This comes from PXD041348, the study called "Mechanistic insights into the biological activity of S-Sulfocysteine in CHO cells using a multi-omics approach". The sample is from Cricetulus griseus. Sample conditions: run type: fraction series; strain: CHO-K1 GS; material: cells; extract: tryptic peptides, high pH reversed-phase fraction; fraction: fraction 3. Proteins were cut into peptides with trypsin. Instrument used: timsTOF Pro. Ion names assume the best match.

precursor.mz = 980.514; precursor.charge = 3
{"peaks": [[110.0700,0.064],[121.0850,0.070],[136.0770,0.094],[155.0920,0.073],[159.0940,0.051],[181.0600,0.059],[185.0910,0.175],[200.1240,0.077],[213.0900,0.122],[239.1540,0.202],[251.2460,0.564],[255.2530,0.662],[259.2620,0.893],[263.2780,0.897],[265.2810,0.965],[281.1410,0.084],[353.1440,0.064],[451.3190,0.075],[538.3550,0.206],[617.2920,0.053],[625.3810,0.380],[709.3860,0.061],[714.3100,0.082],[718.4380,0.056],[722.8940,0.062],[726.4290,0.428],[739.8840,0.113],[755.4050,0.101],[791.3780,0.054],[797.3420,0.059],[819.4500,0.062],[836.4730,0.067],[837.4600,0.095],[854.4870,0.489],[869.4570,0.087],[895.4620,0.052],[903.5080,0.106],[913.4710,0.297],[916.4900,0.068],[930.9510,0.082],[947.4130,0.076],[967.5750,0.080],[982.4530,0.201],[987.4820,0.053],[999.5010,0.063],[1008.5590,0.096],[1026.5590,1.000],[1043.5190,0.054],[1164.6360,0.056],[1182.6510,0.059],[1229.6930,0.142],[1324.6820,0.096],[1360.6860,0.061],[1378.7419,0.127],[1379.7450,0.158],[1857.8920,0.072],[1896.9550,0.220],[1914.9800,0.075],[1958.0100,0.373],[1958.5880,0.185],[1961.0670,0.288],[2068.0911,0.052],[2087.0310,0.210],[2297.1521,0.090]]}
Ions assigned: {"451.32": "y1", "538.36": "y2", "625.38": "y3", "726.43": "y4", "854.49": "y5", "967.58": "y6", "1182.65": "y8", "722.89": "y10 2+", "755.41": "b3", "913.47": "b5", "1026.56": "b6", "836.47": "y5-H2O", "837.46": "y5-NH3", "1164.64": "y8-H2O", "1896.96": "y15-NH3", "895.46": "b5-H2O", "1008.56": "b6-H2O", "2297.15": "b18-H2O", "617.29": "internal-PDGTVF", "136.08": "imm Y", "159.09": "imm W"}
Peptide call: (tmtpro)-WYTGTLPDGTVFDTNIQTSSK(tmtpro)
P(correct): 99%
Mods: a TMTpro tag on the N-terminus and a TMTpro tag on K21 | Chemical formula: C120[13C]14H205N27[15N]4O42 | Intensity explained: 33% | Backbone bonds with an ion: 11 of 20 | Protein match: peptidylprolyl isomerase (Fkbp3, A0A8C2MYU6) | Position in protein: 134-154 | Species: Cricetulus griseus | Observed mass: 2938.520 Da | Peptide ends: one end was not made by the enzyme